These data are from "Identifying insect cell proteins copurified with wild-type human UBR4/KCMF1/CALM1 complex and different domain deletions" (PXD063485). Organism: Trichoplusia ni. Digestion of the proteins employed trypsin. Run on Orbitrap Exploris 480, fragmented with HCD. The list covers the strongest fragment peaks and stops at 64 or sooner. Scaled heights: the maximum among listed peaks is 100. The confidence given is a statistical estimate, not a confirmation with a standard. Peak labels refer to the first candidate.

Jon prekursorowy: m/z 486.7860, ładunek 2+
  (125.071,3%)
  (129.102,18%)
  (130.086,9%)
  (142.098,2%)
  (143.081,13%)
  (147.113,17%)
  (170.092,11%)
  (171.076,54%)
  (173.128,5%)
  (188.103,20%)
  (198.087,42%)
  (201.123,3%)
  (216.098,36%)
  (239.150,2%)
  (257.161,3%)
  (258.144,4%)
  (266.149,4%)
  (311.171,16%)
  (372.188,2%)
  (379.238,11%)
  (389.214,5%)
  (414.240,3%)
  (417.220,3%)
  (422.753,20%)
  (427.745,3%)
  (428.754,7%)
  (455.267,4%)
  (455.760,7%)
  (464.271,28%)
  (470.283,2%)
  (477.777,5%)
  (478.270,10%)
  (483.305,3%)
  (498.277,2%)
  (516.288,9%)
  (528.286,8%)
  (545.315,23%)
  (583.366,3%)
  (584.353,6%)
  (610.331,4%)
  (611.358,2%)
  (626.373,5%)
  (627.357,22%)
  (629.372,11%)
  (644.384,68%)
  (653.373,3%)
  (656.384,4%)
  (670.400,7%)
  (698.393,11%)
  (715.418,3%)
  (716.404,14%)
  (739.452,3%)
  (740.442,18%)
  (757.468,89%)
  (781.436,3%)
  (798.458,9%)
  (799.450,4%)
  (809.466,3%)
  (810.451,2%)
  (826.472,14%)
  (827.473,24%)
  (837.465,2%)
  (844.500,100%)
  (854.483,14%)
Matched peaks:
147.113 y1+
389.214 y3+
545.315 y4+
644.384 y5+
757.468 y6+
379.238 y6++
844.500 y7+
422.753 y7++
216.098 b2+
584.353 b5+
698.393 b6+
129.102 y1-H2O+
130.086 y1-NH3+
257.161 y2-H2O+
258.144 y2-NH3+
372.188 y3-NH3+
528.286 y4-NH3+
627.357 y5-NH3+
740.442 y6-NH3+
827.473 y7-NH3+
414.240 y7-NH3++
198.087 b2-H2O+
311.171 b3-H2O+
188.103 a2+
670.400 a6+
477.777 parent-H2O++
478.270 parent-NH3++
173.128 internal SI-CO
201.123 internal SI
483.305 internal IVRN
498.277 internal VRNQ
Sequence: (+57.02)-ASIVRNQK
Reliability: 90%
Also possible: none
Chemical formula: C40H73N15O13
Theoretical neutral mass: 971.5512 Da
Mass error: +6.4 ppm
Matched intensity: 71%
Backbone bonds with an ion: 7 of 7
Organism: Trichoplusia ni
Precursor neutral mass: 971.557 Da